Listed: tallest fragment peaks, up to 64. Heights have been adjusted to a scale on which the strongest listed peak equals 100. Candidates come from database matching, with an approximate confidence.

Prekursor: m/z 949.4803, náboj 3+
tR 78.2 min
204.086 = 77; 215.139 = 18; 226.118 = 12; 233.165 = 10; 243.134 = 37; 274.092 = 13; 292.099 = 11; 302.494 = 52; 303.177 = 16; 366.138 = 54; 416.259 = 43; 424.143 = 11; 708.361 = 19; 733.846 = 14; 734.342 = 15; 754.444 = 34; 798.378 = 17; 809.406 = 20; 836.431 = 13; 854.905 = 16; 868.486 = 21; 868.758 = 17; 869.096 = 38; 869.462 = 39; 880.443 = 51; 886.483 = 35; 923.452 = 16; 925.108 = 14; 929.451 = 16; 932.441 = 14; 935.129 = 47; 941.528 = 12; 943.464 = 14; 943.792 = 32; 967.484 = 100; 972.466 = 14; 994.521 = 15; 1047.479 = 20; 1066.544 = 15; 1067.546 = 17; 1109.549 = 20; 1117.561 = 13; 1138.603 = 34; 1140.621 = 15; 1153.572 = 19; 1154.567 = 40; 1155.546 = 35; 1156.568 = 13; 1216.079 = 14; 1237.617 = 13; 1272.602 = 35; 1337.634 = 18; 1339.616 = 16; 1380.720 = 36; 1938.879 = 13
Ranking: unassigned
Observed mass: 2845.419 Da

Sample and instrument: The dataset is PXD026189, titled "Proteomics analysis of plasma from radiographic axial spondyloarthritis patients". Taxon: Homo sapiens. Plasma proteomics of biologic-naive axial spondyloarthritis patients before and during treatment with the TNF inhibitor adalimumab, sampled at baseline, day 3-5, week 2 and week 14. Patients were classified as responders or non-responders by ASAS20 at week 14 to find markers of treatment effect and response. Recorded for this sample: material: depleted plasma; time: baseline; treatment: none (pre-treatment); clinical group: axial spondyloarthritis, non-responder. The peptides come from proteins digested with trypsin. Instrument: Q Exactive HF.